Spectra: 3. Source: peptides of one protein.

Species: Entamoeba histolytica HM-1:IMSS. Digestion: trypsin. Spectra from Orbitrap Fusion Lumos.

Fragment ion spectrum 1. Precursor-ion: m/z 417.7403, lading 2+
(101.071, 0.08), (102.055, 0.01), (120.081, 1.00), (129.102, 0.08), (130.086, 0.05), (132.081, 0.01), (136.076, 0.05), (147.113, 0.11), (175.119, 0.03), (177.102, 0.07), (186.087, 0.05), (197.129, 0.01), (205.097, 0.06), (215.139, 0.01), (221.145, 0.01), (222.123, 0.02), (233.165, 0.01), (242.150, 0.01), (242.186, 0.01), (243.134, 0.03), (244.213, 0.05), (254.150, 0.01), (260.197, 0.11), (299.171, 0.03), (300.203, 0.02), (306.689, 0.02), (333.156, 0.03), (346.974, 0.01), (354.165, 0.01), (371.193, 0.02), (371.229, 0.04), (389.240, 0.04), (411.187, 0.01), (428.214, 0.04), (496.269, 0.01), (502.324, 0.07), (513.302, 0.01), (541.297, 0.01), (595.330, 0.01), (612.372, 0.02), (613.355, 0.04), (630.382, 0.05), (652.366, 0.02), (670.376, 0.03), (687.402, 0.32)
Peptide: FGQLELK 0.99
Annotated peaks: 101.071 imm Q; 102.055 imm E; 120.081 imm F; 129.102 y_1-H2O+; 130.086 y_1-NH3+; 147.113 y_1+; 177.102 a_2+; 186.087 internal-GQ; 205.097 b_2+; 215.139 internal-LE-CO; 242.150 internal-QL; 242.186 y_2-H2O+; 243.134 internal-LE; 260.197 y_2+; 299.171 internal-GQL; 306.689 y_5-H2O++; 333.156 b_3+; 371.193 internal-QLE; 371.229 y_3-H2O+; 389.240 y_3+; 428.214 internal-GQLE; 502.324 y_4+; 612.372 y_5-H2O+; 613.355 y_5-NH3+; 630.382 y_5+; 670.376 y_6-NH3+; 687.402 y_6+

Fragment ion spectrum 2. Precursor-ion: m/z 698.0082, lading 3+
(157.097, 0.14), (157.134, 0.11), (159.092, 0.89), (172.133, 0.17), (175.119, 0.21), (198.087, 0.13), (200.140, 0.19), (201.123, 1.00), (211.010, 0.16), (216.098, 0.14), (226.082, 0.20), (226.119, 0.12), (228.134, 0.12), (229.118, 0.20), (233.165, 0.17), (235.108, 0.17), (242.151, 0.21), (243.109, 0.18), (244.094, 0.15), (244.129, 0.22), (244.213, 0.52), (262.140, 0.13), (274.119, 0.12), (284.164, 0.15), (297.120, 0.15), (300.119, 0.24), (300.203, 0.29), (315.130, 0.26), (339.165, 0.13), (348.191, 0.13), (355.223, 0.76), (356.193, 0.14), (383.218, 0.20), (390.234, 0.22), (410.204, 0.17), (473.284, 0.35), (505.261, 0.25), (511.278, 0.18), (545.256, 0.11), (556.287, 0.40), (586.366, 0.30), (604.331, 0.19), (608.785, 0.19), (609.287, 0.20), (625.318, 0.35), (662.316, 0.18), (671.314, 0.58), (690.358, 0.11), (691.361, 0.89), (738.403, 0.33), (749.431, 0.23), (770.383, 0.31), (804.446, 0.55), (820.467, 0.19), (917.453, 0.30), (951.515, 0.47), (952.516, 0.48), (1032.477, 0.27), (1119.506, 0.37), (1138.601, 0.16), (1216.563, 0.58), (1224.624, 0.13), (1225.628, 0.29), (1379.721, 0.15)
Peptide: ENAIYALTPSDFVDYAFR 0.99
Annotated peaks: 175.119 y_1+; 216.098 a_2+; 226.082 b_2-H2O+; 244.094 b_2+; 297.120 b_3-H2O+; 300.119 internal-PSD; 315.130 b_3+; 348.191 internal-AIY; 410.204 b_4-H2O+; 556.287 y_4+; 608.785 y_10++; 609.287 y_10++ M+1; 662.316 b_6+; 671.314 y_5+; 770.383 y_6+; 917.453 y_7+; 1032.477 y_8+; 1119.506 y_9+; 1216.563 y_10+

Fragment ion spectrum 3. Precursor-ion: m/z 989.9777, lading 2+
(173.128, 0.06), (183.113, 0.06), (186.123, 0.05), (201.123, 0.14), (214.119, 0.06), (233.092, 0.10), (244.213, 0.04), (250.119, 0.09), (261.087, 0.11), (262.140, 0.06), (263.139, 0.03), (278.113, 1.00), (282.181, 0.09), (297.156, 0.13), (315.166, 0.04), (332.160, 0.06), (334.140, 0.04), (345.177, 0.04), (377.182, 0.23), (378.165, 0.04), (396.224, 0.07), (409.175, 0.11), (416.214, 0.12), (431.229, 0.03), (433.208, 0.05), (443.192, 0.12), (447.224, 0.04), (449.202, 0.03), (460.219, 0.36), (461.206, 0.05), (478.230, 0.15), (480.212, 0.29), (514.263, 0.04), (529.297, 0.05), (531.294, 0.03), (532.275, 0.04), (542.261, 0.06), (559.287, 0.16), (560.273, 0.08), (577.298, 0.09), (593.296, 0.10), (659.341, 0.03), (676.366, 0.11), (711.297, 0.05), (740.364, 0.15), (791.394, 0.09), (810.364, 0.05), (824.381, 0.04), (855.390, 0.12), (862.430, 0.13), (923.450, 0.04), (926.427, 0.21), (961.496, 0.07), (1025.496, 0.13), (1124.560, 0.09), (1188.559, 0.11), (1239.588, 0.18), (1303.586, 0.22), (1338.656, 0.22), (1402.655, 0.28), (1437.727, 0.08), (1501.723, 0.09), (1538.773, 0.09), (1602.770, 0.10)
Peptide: YNVTVVDYVADFIAM(ox)DK 0.99
Annotated peaks: 173.128 internal-VT-CO; 183.113 internal-VT-H2O; 186.123 internal-NV-CO; 201.123 internal-VT; 214.119 internal-NV; 250.119 a_2+; 261.087 b_2-NH3+; 262.140 y_2+; 263.139 internal-YV; 278.113 b_2+; 297.156 internal-NVT-H2O; 315.166 internal-NVT; 334.140 internal-ADF; 345.177 y_3-CH4SO+; 377.182 b_3+; 378.165 internal-VDY; 409.175 y_3+; 416.214 y_4-CH4SO+; 433.208 internal-VADF; 447.224 internal-ADFI; 449.202 internal-DYVA; 460.219 b_4-H2O+; 461.206 b_4-NH3+; 478.230 b_4+; 480.212 y_4+; 529.297 y_5-CH4SO+; 559.287 b_5-H2O+; 560.273 b_5-NH3+; 577.298 b_5+; 593.296 y_5+; 659.341 b_6-NH3+; 676.366 b_6+; 740.364 y_6+; 791.394 b_7+; 855.390 y_7+; 862.430 y_8-CH4SO+; 926.427 y_8+; 961.496 y_9-CH4SO+; 1025.496 y_9+; 1124.560 b_10+; 1188.559 y_10+; 1239.588 b_11+; 1303.586 y_11+; 1338.656 y_12-CH4SO+; 1402.655 y_12+; 1437.727 y_13-CH4SO+; 1501.723 y_13+; 1538.773 y_14-CH4SO+; 1602.770 y_14+

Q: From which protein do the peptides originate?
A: Short chain dehydrogenase family protein (EHI_165070, C4M1Y9).

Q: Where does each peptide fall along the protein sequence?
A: YNVTVVDYVADFIAMDK (98-114), FGQLELK (147-153), ENAIYALTPSDFVDYAFR (245-262).

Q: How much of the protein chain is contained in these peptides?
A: They cover 13% of the protein, 42 of its 323 residues.